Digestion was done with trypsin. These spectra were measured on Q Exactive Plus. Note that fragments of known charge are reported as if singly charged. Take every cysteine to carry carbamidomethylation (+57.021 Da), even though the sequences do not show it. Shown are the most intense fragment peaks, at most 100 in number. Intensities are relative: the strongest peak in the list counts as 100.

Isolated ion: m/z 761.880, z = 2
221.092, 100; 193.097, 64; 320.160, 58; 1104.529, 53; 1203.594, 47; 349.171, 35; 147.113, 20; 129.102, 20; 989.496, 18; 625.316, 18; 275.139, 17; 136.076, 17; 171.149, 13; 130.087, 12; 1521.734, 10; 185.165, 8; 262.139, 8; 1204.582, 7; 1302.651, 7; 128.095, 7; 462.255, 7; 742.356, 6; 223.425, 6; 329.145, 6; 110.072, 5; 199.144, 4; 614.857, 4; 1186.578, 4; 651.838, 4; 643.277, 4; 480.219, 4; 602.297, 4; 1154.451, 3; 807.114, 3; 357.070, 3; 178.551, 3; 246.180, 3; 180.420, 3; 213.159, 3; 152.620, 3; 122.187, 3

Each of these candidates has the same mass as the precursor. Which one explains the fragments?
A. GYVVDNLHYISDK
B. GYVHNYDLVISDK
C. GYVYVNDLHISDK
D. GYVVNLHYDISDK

Best fit: A

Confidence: high, 99%
Peak identities: 221.092 [b2+], 193.097 [a2+], 320.160 [b3+], 1104.529 [y9+], 1203.594 [y10+], 349.171 [y3+], 147.113 [y1+], 129.102 [y1-H2O+], 989.496 [y8+], 625.316 [y5+], 136.076 [immonium Y], 171.149 [internal-VV-CO], 130.087 [y1-NH3+], 262.139 [y2+], 1302.651 [y11+], 462.255 [y4+], 329.145 [internal-VDN], 110.072 [immonium H], 199.144 [internal-VV], 1186.578 [y10-NH3+], 651.838 [y11++], 480.219 [internal-DNLH], 602.297 [y10++]